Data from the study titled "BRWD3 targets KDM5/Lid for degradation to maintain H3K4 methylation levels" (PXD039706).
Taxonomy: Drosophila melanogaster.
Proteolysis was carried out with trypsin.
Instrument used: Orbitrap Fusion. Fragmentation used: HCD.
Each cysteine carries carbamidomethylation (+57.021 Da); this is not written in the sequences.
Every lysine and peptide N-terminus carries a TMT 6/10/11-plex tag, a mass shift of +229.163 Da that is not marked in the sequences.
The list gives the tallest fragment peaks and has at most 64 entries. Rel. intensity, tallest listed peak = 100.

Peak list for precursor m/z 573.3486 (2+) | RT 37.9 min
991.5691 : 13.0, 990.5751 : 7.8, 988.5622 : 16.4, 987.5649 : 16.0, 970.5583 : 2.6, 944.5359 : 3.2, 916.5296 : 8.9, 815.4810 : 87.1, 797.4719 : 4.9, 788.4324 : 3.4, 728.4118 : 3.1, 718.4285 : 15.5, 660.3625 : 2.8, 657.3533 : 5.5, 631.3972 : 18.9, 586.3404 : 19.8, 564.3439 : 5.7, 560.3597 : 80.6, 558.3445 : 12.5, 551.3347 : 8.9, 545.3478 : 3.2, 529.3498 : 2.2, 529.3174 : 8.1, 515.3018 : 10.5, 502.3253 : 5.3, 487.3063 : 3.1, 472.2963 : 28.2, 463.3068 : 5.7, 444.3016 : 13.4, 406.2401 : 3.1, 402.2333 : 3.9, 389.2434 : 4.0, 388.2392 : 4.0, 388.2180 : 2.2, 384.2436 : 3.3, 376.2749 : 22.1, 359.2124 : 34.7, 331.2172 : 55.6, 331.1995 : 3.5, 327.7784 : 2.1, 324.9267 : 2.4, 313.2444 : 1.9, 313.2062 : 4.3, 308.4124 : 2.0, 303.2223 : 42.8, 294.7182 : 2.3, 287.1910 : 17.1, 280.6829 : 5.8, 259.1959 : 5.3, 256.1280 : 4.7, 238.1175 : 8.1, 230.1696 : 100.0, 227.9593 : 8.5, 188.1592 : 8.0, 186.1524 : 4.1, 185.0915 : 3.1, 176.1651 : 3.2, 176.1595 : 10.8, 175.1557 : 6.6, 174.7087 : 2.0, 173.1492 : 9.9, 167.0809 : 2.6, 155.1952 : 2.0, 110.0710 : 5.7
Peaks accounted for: {"376.2749": "y1", "463.3068": "y2", "560.3597": "y3", "631.3972": "y4", "718.4285": "y5", "815.4810": "y6", "331.2172": "b1", "515.3018": "b3", "586.3404": "b4", "797.4719": "y6-H2O", "303.2223": "a1", "487.3063": "a3", "558.3445": "a4", "564.3439": "precursor-H2O++", "167.0809": "int PS-H2O", "185.0915": "int PS", "238.1175": "int PSA-H2O", "256.1280": "int PSA", "230.1696": "whole tag"}
Interpretation: TPSAPSK
Probability: 99%
Error: -2.7 ppm; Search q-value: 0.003; Protein's organism: Drosophila melanogaster; Residues the ladder does not order: none